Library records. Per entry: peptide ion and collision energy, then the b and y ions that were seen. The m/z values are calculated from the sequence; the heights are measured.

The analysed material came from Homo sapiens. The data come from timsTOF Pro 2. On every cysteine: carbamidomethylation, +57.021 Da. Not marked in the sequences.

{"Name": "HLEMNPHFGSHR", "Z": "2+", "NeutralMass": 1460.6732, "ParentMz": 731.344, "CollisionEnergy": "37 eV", "mz_values": [251.150, 380.193, 603.300, 625.276, 722.329, 740.359, 837.411, 951.454, 1082.495, 1211.537, 1324.621], "intensity_values": [100, 51, 47, 18, 28, 31, 33, 17, 34, 43, 55], "assignment": ["b2", "b3", "y5", "b5", "b6", "y6", "y7", "y8", "y9", "y10", "y11"]}

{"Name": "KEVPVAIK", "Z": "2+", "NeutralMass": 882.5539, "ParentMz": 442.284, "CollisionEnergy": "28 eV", "mz_values": [260.197, 331.234, 357.213, 454.266, 527.355, 553.334, 624.372, 626.424, 737.456, 755.466], "intensity_values": [54, 78, 27, 41, 92, 100, 84, 14, 82, 34], "assignment": ["y2", "y3", "b3", "b4", "y5", "b5", "b6", "y6", "b7", "y7"]}

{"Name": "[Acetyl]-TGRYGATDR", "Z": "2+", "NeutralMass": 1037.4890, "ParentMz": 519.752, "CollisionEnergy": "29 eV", "mz_values": [519.252, 520.251, 648.310, 749.358, 864.385], "intensity_values": [29, 100, 18, 28, 18], "assignment": ["y5", "b4", "b6", "b7", "b8"]}

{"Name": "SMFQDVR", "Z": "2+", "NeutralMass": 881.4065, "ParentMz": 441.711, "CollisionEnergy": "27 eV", "mz_values": [274.187, 366.148, 389.214, 517.273, 664.341], "intensity_values": [61, 38, 79, 87, 100], "assignment": ["y2", "b3", "y3", "y4", "y5"]}

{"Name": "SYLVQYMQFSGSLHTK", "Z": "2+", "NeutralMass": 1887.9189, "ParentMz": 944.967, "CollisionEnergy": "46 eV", "mz_values": [251.103, 364.187, 385.219, 463.255, 498.303, 585.336, 591.314, 642.357, 729.389, 754.377, 876.457, 1004.516, 1013.476, 1135.556, 1160.545, 1298.620, 1426.678, 1525.747, 1641.773], "intensity_values": [40, 75, 33, 49, 17, 28, 45, 25, 36, 100, 40, 20, 23, 20, 15, 27, 34, 31, 9], "assignment": ["b2", "b3", "y3", "b4", "y4", "y5", "b5", "y6", "y7", "b6", "y8", "y9", "b8", "y10", "b9", "y11", "y12", "y13", "b14"]}

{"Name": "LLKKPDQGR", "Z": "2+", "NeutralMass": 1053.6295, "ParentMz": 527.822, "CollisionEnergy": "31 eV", "mz_values": [360.199, 572.279, 695.445, 700.374, 828.469, 941.553], "intensity_values": [51, 59, 49, 100, 16, 28], "assignment": ["y3", "y5", "b6", "y6", "y7", "y8"]}

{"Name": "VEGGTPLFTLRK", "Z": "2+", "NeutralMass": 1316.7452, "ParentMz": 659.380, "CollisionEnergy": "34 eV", "mz_values": [229.118, 444.209, 517.346, 664.414, 777.498, 874.551, 975.599, 1032.620, 1089.641, 1171.647, 1218.684], "intensity_values": [53, 41, 31, 19, 29, 100, 40, 4, 32, 25, 17], "assignment": ["b2", "b5", "y4", "y5", "y6", "y7", "y8", "y9", "y10", "b11", "y11"]}